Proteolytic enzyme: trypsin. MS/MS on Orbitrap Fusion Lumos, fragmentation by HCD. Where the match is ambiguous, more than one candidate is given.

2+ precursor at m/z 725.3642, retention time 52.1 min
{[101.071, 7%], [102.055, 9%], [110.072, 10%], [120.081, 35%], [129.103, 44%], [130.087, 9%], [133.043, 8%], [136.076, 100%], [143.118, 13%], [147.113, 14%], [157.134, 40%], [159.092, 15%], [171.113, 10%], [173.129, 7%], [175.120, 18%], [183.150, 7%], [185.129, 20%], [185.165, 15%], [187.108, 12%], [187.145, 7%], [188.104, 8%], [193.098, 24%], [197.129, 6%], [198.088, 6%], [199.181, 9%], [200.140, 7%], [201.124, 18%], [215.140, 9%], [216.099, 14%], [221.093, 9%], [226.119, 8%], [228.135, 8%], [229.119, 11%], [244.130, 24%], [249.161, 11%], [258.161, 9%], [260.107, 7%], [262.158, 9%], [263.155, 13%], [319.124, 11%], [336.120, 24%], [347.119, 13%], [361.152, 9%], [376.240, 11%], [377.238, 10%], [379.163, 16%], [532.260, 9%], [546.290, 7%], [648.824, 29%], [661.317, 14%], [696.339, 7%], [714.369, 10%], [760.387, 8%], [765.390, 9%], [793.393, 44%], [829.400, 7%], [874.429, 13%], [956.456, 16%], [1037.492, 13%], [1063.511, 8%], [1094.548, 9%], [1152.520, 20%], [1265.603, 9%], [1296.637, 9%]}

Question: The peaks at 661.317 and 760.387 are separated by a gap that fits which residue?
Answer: For a gap of 99.070, the match is valine (V), with residue mass 99.068.

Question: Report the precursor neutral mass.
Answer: Subtract 1.00728 from the m/z and multiply the result by 2: 1448.714 Da.

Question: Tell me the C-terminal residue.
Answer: Arginine (R).

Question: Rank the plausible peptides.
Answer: AIIDYNVDELER (almost certain)

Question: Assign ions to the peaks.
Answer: immonium E (102.055); immonium Y (136.076); a(2) (157.134); y(1) (175.120); b(2) (185.129); y(4) (546.290); y(5) (661.317); y(6) (760.387); y(7) (874.429); y(8) (1037.492); y(9) (1152.520); y(10) (1265.603)

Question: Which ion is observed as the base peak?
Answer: You are looking at immonium Y at m/z 136.076, which corresponds to the immonium ion of tyrosine.

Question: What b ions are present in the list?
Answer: b2.

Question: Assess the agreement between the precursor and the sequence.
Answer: A theoretical m/z of 725.3646 puts the error at -0.6 ppm.